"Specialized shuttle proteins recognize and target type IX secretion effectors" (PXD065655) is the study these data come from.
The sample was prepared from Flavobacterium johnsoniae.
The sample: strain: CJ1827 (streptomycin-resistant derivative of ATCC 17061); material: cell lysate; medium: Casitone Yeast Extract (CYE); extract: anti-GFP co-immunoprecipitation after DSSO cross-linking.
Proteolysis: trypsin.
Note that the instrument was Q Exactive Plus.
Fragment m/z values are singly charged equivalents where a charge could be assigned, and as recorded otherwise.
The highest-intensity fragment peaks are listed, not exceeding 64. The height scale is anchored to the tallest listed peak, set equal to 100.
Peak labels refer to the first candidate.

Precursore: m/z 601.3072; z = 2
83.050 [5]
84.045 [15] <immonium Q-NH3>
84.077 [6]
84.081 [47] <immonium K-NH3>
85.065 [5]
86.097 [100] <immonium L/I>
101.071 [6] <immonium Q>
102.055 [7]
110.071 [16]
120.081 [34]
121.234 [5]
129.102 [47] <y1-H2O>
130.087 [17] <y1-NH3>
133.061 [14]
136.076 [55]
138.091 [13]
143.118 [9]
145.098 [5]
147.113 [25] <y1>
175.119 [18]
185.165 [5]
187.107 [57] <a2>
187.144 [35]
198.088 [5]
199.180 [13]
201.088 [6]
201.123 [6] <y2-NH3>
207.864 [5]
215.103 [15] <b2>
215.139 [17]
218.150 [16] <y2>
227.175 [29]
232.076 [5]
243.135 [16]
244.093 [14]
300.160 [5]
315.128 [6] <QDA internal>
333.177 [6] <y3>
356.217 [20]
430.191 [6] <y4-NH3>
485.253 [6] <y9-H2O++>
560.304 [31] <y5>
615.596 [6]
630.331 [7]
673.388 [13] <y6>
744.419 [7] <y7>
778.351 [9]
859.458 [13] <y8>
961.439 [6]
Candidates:
* DVQDAILNDAK - 0.99
PTMs: none
Chemical formula: C50H84N14O20
Bonds covered: 8 of 10
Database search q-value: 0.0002